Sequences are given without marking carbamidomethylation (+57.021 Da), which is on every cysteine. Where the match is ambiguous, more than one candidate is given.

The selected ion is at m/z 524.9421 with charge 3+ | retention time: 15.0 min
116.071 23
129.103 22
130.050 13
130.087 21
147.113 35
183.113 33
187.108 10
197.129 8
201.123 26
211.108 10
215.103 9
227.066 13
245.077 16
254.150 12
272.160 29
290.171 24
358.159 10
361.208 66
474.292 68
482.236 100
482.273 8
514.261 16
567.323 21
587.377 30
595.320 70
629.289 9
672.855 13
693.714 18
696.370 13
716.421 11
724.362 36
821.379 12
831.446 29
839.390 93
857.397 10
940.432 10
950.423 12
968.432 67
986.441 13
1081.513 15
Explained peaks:
| m/z | ion |
|---|---|
| 147.113 | y1+ |
| 290.171 | y2+ |
| 361.208 | y3+ |
| 474.292 | y4+ |
| 587.377 | y5+ |
| 716.421 | y6+ |
| 831.446 | y7+ |
| 672.855 | y11++ |
| 857.397 | b7+ |
| 986.441 | b8+ |
| 129.103 | y1-H2O+ |
| 130.087 | y1-NH3+ |
| 272.160 | y2-H2O+ |
| 211.108 | b2-H2O+ |
| 482.236 | b4-H2O+ |
| 595.320 | b5-H2O+ |
| 724.362 | b6-H2O+ |
| 839.390 | b7-H2O+ |
| 968.432 | b8-H2O+ |
| 1081.513 | b9-H2O+ |
| 201.123 | a2+ |
| 187.108 | int. VD-CO |
| 215.103 | int. VD |
| 227.066 | int. ED-H2O |
| 245.077 | int. ED |
| 358.159 | int. LED |
| 514.261 | int. DRLE |
What it could be:
  EVDRLEDELLAE[+14.0157]K	fairly confident
Chemical formula: C67H113N17O26 | Mass error: +0.1 ppm | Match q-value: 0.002

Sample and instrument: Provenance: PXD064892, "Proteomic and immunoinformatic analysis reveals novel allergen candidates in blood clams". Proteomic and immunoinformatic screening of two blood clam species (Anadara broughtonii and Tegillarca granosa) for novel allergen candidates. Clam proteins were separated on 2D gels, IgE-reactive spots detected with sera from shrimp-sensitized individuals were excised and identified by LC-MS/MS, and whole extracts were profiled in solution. Protein digestion was performed with trypsin. Note that the instrument was Orbitrap Exploris 240.